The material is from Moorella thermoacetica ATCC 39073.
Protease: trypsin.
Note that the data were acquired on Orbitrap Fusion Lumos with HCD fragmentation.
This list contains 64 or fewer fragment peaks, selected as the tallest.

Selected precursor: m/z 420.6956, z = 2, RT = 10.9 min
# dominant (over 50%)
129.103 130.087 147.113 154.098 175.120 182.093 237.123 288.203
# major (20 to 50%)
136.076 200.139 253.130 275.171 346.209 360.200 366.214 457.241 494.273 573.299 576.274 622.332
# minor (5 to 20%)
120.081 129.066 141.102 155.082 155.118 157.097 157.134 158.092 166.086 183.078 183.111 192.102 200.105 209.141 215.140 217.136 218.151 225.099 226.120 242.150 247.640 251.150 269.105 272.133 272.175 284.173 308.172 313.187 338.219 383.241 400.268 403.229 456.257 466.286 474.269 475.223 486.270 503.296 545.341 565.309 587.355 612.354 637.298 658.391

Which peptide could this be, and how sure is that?
TYTDANR
Conf.: near certain

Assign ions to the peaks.
- 136.076: immonium Y
- 158.092: y1-NH3
- 175.120: y1
- 237.123: a2
- 272.133: y2-NH3
- 360.200: y3
- 475.223: y4
- 576.274: y5

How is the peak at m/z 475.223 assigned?
The peak at m/z 475.223 comes from y4, that is, the last 4 residues (DANR), charge 1+.

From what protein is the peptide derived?
ABC transporter related protein (Moth_0406, Q2RLE9), residues 12 to 18.

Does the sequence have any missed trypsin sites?
No, none.